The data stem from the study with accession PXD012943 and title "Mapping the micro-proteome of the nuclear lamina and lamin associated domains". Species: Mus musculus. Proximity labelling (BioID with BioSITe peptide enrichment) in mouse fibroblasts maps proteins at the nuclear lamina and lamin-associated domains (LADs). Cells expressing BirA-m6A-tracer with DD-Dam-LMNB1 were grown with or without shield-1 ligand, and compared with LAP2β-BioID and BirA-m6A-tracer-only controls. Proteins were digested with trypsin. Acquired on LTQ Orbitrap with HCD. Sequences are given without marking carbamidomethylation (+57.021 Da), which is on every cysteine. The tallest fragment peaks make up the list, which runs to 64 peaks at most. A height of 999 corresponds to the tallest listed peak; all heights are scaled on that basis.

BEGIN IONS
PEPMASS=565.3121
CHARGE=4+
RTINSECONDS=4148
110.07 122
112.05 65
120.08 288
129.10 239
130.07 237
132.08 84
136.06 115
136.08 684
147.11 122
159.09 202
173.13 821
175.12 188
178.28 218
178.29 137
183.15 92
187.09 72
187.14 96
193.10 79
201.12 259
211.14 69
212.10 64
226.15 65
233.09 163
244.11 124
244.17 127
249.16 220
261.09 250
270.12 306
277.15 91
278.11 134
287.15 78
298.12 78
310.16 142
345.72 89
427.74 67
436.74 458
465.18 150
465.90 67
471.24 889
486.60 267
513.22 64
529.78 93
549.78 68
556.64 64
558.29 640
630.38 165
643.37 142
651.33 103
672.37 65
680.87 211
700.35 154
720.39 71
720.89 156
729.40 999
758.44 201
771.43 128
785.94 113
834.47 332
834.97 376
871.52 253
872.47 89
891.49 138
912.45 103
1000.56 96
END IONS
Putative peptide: TVLYNPLPPKNESDVFLRR (prob. 90%)
Modified residues: none; Formula: C103H164N28O29; Calculated mass: 2257.2219 Da; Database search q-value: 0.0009; Source protein: U3 small nucleolar RNA-associated protein 4 homolog (Utp4, Q8R2N2); Organism: Mus musculus; Observed mass: 2257.219 Da; Stretches of unproven order: T1-V2, L3-Y4, P9-D14, V15-R18
Explained peaks: y1 175.12, y5++ 345.72, y11++ 680.87, y12++ 729.40, y12+++ 486.60, y13++ 785.94, y14++ 834.47, y14+++ 556.64, y15++ 891.49, b2 201.12, y12-H2O++ 720.39, y12-NH3++ 720.89, a2 173.13, immonium F 120.08, immonium Y 136.08, y14++ M+1 834.97